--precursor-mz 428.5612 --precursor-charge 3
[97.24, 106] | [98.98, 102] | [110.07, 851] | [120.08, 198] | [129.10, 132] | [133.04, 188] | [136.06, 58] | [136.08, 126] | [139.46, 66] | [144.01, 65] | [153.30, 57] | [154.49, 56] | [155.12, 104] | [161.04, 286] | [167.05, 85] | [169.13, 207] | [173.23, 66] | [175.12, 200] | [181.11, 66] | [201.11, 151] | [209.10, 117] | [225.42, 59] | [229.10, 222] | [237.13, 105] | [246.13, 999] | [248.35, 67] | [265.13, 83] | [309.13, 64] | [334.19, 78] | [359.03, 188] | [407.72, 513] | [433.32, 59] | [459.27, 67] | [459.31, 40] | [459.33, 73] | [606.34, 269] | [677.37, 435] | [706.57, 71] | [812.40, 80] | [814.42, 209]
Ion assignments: {"imm H": 110.07, "imm F": 120.08, "a1": 133.04, "y1": 175.12, "int HA-28": 181.11, "int HA": 209.10, "int VH": 237.13, "a2": 246.13, "int PVH": 334.19, "y7^2": 407.72, "y4": 459.27, "y5": 606.34, "y6": 677.37, "y7": 814.42}
Best hit: C[Carbamidomethyl]IPVHAFNGLR, probability 99%
Theoretical neutral mass: 1282.6605 Da | Precursor error: +1.0 ppm | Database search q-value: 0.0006 | Protein match: Slit homolog 3 protein (Slit3, O88280) | Residues: 813-823 | Measured neutral mass: 1282.662 Da | Order taken from the database: C1-V4, N8-L10

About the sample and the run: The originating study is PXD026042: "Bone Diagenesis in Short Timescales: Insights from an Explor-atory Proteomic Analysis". organism=Rattus rattus. Conditions of this sample: material: limb bone; extract: acid-insoluble guanidine hydrochloride extract. Protein digestion was performed with trypsin. Instrument | Q Exactive HF.